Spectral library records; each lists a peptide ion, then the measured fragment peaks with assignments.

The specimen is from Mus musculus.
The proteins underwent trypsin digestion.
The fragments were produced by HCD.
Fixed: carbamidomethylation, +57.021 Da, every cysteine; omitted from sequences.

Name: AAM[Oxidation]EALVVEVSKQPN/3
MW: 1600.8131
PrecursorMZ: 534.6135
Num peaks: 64
101.072 13 imm(Q)
102.056 46 imm(E)
110.072 12
112.051 43
120.081 76
129.103 90
133.061 25 y1
133.065 18
136.062 100
136.076 40
147.113 28
152.057 38
157.134 13
159.065 27
173.129 13
175.119 45
183.113 14
185.092 12
185.165 17
195.077 12
199.181 49
201.124 46
209.872 90
209.878 35
213.087 13 y2-NH3
213.160 12
216.135 32
227.176 12
229.119 48
230.114 67 y2
259.075 14
262.151 16
277.086 15
288.203 16
303.977 33
312.049 18
340.162 13 y3-H2O
344.193 28 internal SKQ
348.123 16 internal AM[Oxidation]E
419.159 23 b4
443.262 30 internal VSKQ
486.268 19 y4
490.197 37 b5
499.294 25
539.284 22 b6-CH4SO
554.293 22
556.274 17 y5-NH3
572.305 30
573.300 59 y5
575.285 12 a6
589.266 13
600.383 25
603.281 73 b6
638.290 19
638.351 15 b7-CH4SO
671.374 15
672.368 37 y6
702.350 50 b7
727.452 14
783.401 14 b8-H2O
801.414 28 b8
826.435 12
843.470 81
956.551 17
Probability correct: 0.99

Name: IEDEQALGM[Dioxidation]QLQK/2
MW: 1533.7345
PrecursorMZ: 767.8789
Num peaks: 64
101.072 14 imm(Q)
103.026 4
105.034 15
123.081 7
128.284 4
129.102 15 y1-H2O
130.087 9 y1-NH3
136.062 23
136.076 5
136.496 4
141.091 8
147.113 23 y1
203.430 4
211.364 10
211.369 93
211.379 6
211.383 6
211.387 6
211.391 6
215.139 58 a2
227.066 7 internal ED-H2O
232.873 4
242.150 4 internal QL
243.134 38 b2
245.077 22 internal ED
257.162 4 y2-H2O
258.109 5 internal EQ
258.145 9 y2-NH3
275.171 8 y2
285.844 4
288.226 4
303.969 6
303.980 23
349.118 4 internal GM[Dioxidation]Q
356.108 6
358.161 24 b3
359.598 4
373.136 15 internal DEQ
388.256 7 y3
397.503 4
444.173 19 internal DEQA
461.082 4
487.203 7 b4
516.314 6 y4
527.857 4
528.198 4
555.206 4
575.286 6
597.252 5 b5-H2O
646.324 7
679.346 6 y5
688.365 18
712.863 4
713.361 5
736.366 100 y6
849.450 64 y7
920.487 56 y8
920.962 4
977.722 4
1031.519 7 y9-NH3
1032.523 18
1048.546 5 y9
1275.587 5 y11-NH3
1292.614 24 y11
Probability correct: 0.90